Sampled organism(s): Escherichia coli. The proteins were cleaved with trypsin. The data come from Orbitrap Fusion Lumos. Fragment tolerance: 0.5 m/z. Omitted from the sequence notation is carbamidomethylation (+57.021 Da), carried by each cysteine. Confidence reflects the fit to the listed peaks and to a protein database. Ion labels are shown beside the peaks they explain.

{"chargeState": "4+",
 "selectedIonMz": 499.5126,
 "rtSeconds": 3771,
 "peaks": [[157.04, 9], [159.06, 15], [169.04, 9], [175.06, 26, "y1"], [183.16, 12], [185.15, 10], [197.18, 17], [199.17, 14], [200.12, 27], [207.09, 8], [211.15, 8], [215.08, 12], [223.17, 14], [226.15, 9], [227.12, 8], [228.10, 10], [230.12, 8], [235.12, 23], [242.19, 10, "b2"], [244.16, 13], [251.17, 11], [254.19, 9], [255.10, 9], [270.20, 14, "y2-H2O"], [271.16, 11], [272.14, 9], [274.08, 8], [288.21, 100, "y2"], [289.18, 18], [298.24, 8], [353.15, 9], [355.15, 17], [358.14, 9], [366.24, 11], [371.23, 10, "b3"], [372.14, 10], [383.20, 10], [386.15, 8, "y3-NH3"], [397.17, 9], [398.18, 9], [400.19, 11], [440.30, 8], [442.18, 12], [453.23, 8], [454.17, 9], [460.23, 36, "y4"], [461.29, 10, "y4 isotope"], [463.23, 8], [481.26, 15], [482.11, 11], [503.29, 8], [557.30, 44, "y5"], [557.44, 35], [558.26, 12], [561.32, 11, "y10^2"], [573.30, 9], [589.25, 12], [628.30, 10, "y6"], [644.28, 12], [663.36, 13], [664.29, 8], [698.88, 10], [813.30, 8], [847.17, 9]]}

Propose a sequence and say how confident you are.
KLEDQYPHLDKAPGDIR
Match confidence: near certain, 99%
Lower-ranked matches: n/a

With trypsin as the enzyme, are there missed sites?
The missed-cleavage count is 2, with no cut after K1 and K11.

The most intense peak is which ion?
That's y2 at m/z 288.21, in other words the last 2 residues (IR), charge 1+.